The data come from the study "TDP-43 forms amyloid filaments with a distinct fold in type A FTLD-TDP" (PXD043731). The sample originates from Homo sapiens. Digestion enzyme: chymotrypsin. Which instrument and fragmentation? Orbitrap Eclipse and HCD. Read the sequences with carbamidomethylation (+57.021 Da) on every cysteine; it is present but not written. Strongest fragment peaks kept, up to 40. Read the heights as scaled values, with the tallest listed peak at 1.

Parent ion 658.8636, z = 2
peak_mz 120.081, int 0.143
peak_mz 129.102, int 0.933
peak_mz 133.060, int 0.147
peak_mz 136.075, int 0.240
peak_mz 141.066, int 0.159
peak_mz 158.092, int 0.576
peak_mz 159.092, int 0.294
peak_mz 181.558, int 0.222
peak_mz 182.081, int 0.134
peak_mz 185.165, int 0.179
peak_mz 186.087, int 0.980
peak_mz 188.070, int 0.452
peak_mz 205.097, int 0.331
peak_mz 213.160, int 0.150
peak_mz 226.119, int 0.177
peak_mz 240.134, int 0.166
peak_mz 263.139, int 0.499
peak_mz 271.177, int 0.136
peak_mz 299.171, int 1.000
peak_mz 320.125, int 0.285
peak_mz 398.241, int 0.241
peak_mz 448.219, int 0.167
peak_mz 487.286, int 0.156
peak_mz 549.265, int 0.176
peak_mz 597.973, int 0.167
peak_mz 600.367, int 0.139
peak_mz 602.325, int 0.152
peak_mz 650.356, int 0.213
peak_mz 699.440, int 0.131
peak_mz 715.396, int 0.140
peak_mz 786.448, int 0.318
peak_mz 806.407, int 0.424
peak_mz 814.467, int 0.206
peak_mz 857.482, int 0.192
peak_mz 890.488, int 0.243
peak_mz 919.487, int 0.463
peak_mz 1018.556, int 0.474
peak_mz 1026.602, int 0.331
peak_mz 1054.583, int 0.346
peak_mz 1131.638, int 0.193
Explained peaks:
mz,ion
158.09,a2
159.09,imm W
185.17,internal IV-CO
186.09,b2
205.10,y1
213.16,internal IV
271.18,a3
299.17,b3
320.13,y2
398.24,b4
448.22,y3
487.29,internal KETK
549.27,y4
650.36,parent-NH3++
806.41,y6
919.49,y7
1018.56,y8
1131.64,y9
Sequence: NAIVIKETKDW
Confidence: firm, 99%
Calculated monoisotopic mass: 1315.7136 Da | Mass error: -0.7 ppm | Explained intensity: 53% | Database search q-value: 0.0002 | Species: Homo sapiens